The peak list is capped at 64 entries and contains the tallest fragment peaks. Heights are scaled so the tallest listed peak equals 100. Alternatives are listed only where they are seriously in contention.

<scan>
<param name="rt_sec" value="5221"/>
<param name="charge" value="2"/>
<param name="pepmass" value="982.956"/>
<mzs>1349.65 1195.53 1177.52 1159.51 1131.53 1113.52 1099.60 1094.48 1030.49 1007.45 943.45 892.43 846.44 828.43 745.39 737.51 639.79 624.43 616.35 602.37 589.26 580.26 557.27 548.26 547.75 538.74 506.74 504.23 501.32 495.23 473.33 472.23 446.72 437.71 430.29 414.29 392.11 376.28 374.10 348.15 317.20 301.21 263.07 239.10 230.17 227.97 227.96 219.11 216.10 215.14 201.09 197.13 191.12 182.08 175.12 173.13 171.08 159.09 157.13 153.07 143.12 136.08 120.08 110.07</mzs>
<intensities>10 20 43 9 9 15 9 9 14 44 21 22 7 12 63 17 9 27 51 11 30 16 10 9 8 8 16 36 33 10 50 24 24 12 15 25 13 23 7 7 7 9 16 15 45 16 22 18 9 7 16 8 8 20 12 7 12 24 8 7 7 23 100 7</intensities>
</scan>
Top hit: [TMT6plex]-SLADEM[Oxidation]DSTFAELAGY (99%)
Mods: a TMT 6/10/11-plex tag on the N-terminus and oxidation on M6; Molecular formula: C82[13C]4H130N17[15N]O32S; Monoisotopic mass: 1963.8924 Da; Matched intensity: 58%; Bonds covered: 11 of 15; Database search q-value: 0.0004; Precursor neutral mass: 1963.897 Da; Order not fixed by the main ion series: F10-A14
Peak annotations:
120.08: imm F
136.08: imm Y
182.08: y1
191.12: internal FA-CO
201.09: internal AE
219.11: internal FA
230.17: tag ion
239.10: y2
263.07: internal M[Oxidation]D
317.20: b1
348.15: internal FAE
374.10: internal DEM[Oxidation]-H2O
392.11: internal DEM[Oxidation]
430.29: b2
473.33: a3
501.32: b3
616.35: b4
745.39: b5
828.43: b6-CH4SO
892.43: b6
943.45: b7-CH4SO
1007.45: b7
1030.49: b8-CH4SO
1094.48: b8
1131.53: b9-CH4SO
1177.52: b9-H2O
1195.53: b9
1349.65: b11-CH4SO

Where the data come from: Sample organism: Drosophila melanogaster. Recorded for this sample: material: embryos; time: 18-24 h after egg laying; extract: anti-HA immunoprecipitation; mixed conditions: BRWD3-HA IP and Oregon-R control IP, 3 replicates each. Proteolytic enzyme: trypsin. Spectra were recorded on Orbitrap Fusion using HCD fragmentation.